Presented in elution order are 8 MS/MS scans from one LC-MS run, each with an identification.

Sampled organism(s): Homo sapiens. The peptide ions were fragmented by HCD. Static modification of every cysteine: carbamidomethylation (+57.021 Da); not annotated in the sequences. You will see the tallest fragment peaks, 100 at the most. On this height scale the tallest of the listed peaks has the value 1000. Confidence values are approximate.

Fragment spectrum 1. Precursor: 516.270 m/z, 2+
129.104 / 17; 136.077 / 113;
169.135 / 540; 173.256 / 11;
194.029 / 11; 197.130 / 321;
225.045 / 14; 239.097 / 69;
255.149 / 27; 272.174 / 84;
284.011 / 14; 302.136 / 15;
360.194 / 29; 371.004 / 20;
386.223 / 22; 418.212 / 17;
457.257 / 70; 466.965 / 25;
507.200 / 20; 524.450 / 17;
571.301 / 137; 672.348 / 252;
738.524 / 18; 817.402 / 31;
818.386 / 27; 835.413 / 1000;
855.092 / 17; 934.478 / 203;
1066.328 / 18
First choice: PVYTNANPR
ID confidence: 0.99
Runners-up: none found
Monoisotopic mass: 1030.5196 Da
What each peak is: Y immonium (136.077), a2 (169.135), b2 (197.130), y2-NH3 (255.149), y2 (272.174), b3 (360.194), y3 (386.223), y7^2 (418.212), y4 (457.257), y5 (571.301), y6 (672.348), y7-H2O (817.402), y7-NH3 (818.386), y7 (835.413), y8 (934.478)

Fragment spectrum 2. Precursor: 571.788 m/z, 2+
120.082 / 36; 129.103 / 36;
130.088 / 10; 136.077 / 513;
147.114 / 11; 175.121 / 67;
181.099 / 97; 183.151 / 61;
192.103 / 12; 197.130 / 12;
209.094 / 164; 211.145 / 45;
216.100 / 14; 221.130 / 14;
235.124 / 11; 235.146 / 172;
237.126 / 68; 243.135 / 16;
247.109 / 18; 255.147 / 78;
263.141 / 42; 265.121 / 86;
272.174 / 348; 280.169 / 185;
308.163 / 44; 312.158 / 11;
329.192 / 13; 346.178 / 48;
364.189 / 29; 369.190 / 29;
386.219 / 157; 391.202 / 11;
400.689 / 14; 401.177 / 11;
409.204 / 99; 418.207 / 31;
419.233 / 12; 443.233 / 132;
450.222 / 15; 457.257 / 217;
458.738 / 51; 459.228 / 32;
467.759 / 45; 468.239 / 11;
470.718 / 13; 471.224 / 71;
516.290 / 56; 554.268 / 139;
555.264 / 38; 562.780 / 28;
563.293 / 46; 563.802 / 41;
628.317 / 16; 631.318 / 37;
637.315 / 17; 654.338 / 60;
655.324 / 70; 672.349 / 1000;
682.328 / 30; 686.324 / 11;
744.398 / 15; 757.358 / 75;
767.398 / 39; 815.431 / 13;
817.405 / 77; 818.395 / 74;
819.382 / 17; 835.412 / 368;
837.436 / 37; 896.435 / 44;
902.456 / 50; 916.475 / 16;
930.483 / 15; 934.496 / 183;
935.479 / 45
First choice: [-17.0265]-QPVYTNANPR
ID confidence: 0.99
Runners-up: none found
Monoisotopic mass: 1141.5516 Da
What each peak is: Y immonium (136.077), y1 (175.121), a2 (181.099), internal-PV (197.130), b2 (209.094), internal-TN (216.100), internal-VY-CO (235.146), internal-YT-CO (237.126), internal-YT-H2O (247.109), y2-NH3 (255.147), internal-VY (263.141), internal-YT (265.121), y2 (272.174), a3 (280.169), b3 (308.163), internal-VYT-H2O (346.178), internal-VYT (364.189), y3-NH3 (369.190), y3 (386.219), y7-H2O^2 (409.204), y7^2 (418.207), a4 (443.233), y4 (457.257), y8-H2O^2 (458.738), y8-NH3^2 (459.228), b4 (471.224), b5-H2O (554.268), p-H2O^2 (562.780), y6-H2O (654.338), y6-NH3 (655.324), y6 (672.349), b6 (686.324), b7 (757.358), y7-H2O (817.405), y7-NH3 (818.395), y7 (835.412), y8-H2O (916.475)

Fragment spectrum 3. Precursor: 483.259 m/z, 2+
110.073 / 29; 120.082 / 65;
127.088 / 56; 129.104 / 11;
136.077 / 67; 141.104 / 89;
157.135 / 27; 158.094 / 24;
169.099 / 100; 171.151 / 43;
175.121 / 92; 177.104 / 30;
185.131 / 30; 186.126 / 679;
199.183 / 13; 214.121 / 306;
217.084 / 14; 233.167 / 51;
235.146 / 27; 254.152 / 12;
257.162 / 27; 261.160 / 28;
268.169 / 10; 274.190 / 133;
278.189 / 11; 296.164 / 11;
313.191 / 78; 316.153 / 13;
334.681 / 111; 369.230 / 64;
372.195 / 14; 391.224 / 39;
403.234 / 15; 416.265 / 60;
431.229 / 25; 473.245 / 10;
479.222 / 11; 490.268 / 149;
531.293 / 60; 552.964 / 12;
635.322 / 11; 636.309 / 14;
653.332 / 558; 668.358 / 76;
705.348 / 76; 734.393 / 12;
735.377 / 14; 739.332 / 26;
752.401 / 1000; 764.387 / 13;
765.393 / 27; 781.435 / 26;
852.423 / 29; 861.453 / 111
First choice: NVVYSEVR
ID confidence: 0.99
Runners-up: none found
Monoisotopic mass: 964.4978 Da
What each peak is: Y immonium (136.077), y1-NH3 (158.094), y1 (175.121), a2 (186.126), b2 (214.121), internal-SE (217.084), y2-NH3 (257.162), y2 (274.190), b3-NH3 (296.164), b3 (313.191), internal-SEV (316.153), y3 (403.234), y4-NH3 (473.245), internal-VYSE (479.222), y4 (490.268), y5-H2O (635.322), y5-NH3 (636.309), y5 (653.332), y6-H2O (734.393), y6-NH3 (735.377), y6 (752.401)

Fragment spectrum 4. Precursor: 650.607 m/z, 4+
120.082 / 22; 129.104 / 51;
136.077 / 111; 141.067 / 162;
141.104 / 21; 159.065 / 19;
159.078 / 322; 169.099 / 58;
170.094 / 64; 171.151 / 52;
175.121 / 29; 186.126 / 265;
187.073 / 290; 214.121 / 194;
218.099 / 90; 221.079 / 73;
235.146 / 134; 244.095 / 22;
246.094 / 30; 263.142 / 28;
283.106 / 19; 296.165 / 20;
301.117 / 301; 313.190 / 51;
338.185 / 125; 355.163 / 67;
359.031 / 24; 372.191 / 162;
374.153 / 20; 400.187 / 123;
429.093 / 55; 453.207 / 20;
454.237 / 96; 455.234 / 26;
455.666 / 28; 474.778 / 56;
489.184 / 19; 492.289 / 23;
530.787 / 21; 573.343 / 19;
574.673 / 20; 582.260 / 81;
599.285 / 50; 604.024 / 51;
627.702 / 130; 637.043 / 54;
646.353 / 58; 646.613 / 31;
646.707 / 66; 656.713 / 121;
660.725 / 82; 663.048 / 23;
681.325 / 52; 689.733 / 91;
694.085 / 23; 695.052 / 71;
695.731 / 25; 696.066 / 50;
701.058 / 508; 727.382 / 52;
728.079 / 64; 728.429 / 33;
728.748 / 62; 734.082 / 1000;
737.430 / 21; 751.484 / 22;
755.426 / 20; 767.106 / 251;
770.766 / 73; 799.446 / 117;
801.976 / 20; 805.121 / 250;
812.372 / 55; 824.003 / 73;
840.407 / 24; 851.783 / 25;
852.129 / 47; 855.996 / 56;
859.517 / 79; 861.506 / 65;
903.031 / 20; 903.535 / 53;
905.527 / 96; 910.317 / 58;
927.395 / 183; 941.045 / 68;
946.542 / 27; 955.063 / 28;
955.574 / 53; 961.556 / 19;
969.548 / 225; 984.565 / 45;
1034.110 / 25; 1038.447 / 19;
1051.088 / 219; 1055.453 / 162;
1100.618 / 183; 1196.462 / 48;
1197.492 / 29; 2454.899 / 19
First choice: GENVVYSEVRIIQEKKKHAVASD
ID confidence: 0.90
Runners-up: none found
Monoisotopic mass: 2598.3766 Da
What each peak is: Y immonium (136.077), a2 (159.078), internal-NV-CO (186.126), b2 (187.073), internal-NV (214.121), y2 (221.079), internal-VY-CO (235.146), internal-EN (244.095), internal-VY (263.142), b3-H2O (283.106), b3 (301.117), internal-NVV (313.190), a4 (372.191), b4 (400.187), y9^2 (492.289), y15^3 (574.673), y6 (599.285), p-NH3^4 (646.353), y17^3 (646.707), y18^3 (701.058), y7 (727.382), y19^3 (734.082), y20^3 (767.106), y21^3 (805.121), y15^2 (861.506), y17^2 (969.548), y18^2 (1051.088), y19^2 (1100.618)

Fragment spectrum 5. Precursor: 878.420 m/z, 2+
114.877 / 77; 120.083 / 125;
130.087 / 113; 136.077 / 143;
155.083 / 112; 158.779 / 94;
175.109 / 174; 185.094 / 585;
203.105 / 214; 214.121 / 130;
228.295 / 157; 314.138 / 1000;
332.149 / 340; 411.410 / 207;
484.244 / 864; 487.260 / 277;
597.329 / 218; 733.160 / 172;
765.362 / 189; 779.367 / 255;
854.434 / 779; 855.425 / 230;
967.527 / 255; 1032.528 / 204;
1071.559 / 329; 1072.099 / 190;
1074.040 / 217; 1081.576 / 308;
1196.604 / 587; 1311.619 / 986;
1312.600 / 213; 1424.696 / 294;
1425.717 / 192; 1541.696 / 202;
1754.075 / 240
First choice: TTEIDN[+0.9840]NIEQISSYK
ID confidence: 0.85
Runners-up: TTEIDNN[+0.9840]IEQISSYK [0.10]
Too few site-determining ions to place the modification firmly.
Monoisotopic mass: 1754.8210 Da
What each peak is, assuming the first: y1-NH3 (130.087), Y immonium (136.077), a2 (175.109), b2-H2O (185.094), b2 (203.105), b3-H2O (314.138), b3 (332.149), y4 (484.244), y5 (597.329), y7 (854.434), y8 (967.527), y11 (1311.619), y12 (1424.696)

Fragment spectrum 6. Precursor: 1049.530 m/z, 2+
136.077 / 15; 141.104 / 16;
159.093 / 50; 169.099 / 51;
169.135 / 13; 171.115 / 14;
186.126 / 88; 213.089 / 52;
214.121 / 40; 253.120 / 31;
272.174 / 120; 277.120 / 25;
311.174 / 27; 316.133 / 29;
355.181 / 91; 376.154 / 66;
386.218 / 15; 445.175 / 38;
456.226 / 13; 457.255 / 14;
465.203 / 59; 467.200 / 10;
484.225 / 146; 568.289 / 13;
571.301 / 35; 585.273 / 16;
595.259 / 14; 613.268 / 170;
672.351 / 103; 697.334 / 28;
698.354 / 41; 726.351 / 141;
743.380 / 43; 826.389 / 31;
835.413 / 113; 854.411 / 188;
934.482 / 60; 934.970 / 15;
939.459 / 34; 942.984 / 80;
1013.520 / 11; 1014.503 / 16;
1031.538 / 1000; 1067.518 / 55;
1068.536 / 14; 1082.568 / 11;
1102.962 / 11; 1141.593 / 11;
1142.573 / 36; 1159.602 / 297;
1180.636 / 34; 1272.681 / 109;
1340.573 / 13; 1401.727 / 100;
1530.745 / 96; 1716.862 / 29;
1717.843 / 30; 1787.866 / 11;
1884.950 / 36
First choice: NVPAWEELQPVYTNANPR
ID confidence: 0.99
Runners-up: none found
Monoisotopic mass: 2097.0280 Da
What each peak is: Y immonium (136.077), internal-PA-CO (141.104), W immonium (159.093), internal-PA (169.099), a2 (186.126), b2 (214.121), y2 (272.174), b3 (311.174), internal-WE (316.133), internal-PAW (355.181), y3 (386.218), internal-WEE (445.175), y4 (457.255), internal-PAWE (484.225), b5 (568.289), y5 (571.301), internal-PAWEE (613.268), y6 (672.351), b6 (697.334), internal-PAWEEL (726.351), b7 (826.389), y7 (835.413), y8 (934.482), b8 (939.459), y16^2 (942.984), y9-H2O (1013.520), y9-NH3 (1014.503), y9 (1031.538), b9 (1067.518), y10-H2O (1141.593), y10-NH3 (1142.573), y10 (1159.602), y11 (1272.681), y12 (1401.727), y13 (1530.745), y14 (1716.862), y15 (1787.866), y16 (1884.950)

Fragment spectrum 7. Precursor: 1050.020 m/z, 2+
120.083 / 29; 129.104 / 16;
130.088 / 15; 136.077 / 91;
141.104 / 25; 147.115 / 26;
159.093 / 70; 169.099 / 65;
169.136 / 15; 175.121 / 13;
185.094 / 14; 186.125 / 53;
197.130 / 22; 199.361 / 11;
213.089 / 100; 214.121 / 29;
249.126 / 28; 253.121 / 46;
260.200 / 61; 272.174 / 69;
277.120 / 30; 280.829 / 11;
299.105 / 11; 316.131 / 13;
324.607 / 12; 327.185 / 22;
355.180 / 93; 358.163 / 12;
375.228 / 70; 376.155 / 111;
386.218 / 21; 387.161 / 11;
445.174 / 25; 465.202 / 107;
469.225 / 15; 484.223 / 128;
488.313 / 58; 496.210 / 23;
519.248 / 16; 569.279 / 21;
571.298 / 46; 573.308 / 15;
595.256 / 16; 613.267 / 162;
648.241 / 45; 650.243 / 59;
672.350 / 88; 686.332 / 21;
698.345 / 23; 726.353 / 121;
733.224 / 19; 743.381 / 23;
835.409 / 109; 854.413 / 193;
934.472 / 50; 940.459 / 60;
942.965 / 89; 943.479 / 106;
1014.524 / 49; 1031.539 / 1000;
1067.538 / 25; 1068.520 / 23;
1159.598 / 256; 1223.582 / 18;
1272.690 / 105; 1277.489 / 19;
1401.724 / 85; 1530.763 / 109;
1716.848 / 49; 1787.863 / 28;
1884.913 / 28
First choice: N[+0.9840]VPAWEELQPVYTNANPR
ID confidence: 0.99
Runners-up: none found
Monoisotopic mass: 2098.0120 Da
What each peak is: Y immonium (136.077), internal-PA-CO (141.104), W immonium (159.093), internal-PA (169.099), internal-VP-CO (169.136), y1 (175.121), internal-VP (197.130), y2 (272.174), internal-WE (316.131), internal-PAW (355.180), y3 (386.218), internal-WEE (445.174), internal-PAWE (484.223), b5 (569.279), y5 (571.298), internal-PAWEE (613.267), y6 (672.350), internal-PAWEEL (726.353), y7 (835.409), y8 (934.472), b8 (940.459), y16^2 (942.965), y9-NH3 (1014.524), y9 (1031.539), b9 (1068.520), y10 (1159.598), y11 (1272.690), y12 (1401.724), y13 (1530.763), y14 (1716.848), y15 (1787.863), y16 (1884.913)

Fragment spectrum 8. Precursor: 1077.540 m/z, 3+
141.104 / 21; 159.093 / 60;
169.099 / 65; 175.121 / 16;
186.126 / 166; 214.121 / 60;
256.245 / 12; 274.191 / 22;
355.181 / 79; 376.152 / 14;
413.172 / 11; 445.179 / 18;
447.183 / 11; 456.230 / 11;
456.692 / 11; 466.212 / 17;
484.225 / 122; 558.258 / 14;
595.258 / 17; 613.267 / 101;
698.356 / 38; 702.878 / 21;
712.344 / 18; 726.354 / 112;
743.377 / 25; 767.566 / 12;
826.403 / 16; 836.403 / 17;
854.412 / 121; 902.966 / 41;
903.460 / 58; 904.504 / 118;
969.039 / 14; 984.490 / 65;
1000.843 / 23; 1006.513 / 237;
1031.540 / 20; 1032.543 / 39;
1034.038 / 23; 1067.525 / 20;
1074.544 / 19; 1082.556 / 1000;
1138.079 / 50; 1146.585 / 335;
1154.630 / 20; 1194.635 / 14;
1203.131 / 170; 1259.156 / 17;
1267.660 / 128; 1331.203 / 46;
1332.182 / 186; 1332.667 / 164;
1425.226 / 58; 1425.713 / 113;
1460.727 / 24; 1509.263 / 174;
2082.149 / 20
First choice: NVPAWEELQPVYTNANPRGENVVYSEVR
ID confidence: 0.90
Runners-up: none found
Monoisotopic mass: 3229.5792 Da
What each peak is: internal-PA-CO (141.104), W immonium (159.093), internal-PA (169.099), y1 (175.121), a2 (186.126), b2 (214.121), y2 (274.191), internal-PAW (355.181), internal-WEE (445.179), internal-PAWE (484.225), internal-PAWEE (613.267), y12^2 (702.878), internal-PAWEEL (726.354), y16^2 (902.966), y16^2 13C (903.460), y17^2 (984.490), y26^3 (1006.513), b18-H2O^2 (1031.540), y18^2 (1034.038), b9 (1067.525), y19^2 (1082.556), y20-NH3^2 (1138.079), y20^2 (1146.585), y21-NH3^2 (1194.635), y21^2 (1203.131), y22-NH3^2 (1259.156), y22^2 (1267.660), y23^2 (1332.182), y24^2 (1425.226), y25^2 (1460.727), y26^2 (1509.263)